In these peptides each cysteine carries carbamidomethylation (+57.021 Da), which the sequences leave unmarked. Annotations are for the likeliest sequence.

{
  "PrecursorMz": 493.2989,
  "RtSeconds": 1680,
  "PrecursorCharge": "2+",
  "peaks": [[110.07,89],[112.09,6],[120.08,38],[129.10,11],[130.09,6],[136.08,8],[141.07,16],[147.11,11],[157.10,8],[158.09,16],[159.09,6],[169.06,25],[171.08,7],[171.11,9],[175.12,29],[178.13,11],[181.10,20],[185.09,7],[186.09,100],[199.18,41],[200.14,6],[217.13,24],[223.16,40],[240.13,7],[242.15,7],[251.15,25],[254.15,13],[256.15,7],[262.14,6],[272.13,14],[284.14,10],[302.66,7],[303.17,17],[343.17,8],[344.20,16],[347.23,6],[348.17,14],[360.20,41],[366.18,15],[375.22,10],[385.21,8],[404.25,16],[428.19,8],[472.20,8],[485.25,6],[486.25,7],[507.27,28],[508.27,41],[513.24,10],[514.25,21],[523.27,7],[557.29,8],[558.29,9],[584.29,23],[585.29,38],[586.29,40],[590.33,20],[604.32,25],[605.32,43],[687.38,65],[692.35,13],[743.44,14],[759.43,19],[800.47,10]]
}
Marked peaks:
- y1-H2O, 129.10
- y1-NH3, 130.09
- y1, 147.11
- b2, 171.11
- y2, 262.14
- y3, 375.22
- b4, 385.21
Rank 1: IGDVIIIDK
Estimated confidence: 0.30
Could also be: LIN[Deamidated]GVILDK (0.30); anything else (0.40)
More than one sequence is compatible with the scan.
Precursor neutral mass: 984.583 Da

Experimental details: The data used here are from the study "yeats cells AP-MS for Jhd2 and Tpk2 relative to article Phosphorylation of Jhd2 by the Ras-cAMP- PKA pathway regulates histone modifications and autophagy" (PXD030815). Sample species: Saccharomyces cerevisiae. Sample conditions: material: affinity-purified protein complexes from cell lysate; medium: YPD rich medium; time: grown to OD600 1.0; extract: anti-FLAG or IgG bead affinity purification, on-bead trypsin digest. The peptides come from proteins digested with trypsin. Which instrument and fragmentation? Q Exactive HF and HCD.